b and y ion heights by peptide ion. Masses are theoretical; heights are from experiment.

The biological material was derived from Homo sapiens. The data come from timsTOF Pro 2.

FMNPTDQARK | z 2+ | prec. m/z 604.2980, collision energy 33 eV
{279.116, 45} = b2, {393.159, 31} = b3, {502.310, 27} = y4, {617.337, 34} = y5, {706.286, 37} = b6
{718.384, 51} = y6, {815.437, 100} = y7, {929.480, 72} = y8, {1060.520, 26} = y9

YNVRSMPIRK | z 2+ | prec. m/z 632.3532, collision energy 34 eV
{278.114, 73} = b2, {303.214, 85} = y2, {513.351, 50} = y4, {533.283, 46} = b4, {620.315, 36} = b5
{644.391, 100} = y5, {731.423, 83} = y6, {751.356, 41} = b6, {961.492, 28} = b8

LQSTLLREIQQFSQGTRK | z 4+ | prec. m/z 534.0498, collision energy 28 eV
{461.283, 61} = y4, {527.816, 100} = b9++, {589.342, 45} = y5, {655.875, 69} = b11++, {676.374, 37} = y6
{823.442, 16} = y7, {852.481, 51} = y14++, {941.541, 20} = b8, {951.501, 30} = y8, {1079.559, 26} = y9

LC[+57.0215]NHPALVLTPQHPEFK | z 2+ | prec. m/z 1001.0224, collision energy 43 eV
{520.277, 100} = y4, {657.336, 98} = y5, {882.447, 8} = y7, {983.495, 81} = y8, {1018.550, 28} = b9
{1119.598, 41} = b10, {1379.768, 40} = y12, {1476.821, 13} = y13

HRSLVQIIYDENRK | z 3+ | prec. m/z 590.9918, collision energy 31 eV
{303.214, 86} = y2, {361.209, 85} = b6++, {381.199, 18} = b3, {417.751, 85} = b7++, {474.293, 71} = b8++
{494.283, 11} = b4, {525.783, 62} = y8++, {555.825, 100} = b9++, {589.812, 38} = y9++, {593.352, 56} = b5
{613.338, 56} = b10++, {661.326, 50} = y5, {721.410, 30} = b6, {734.881, 73} = b12++, {812.931, 40} = b13++
{824.390, 75} = y6, {834.494, 47} = b7, {937.474, 33} = y7, {947.578, 33} = b8, {1050.558, 25} = y8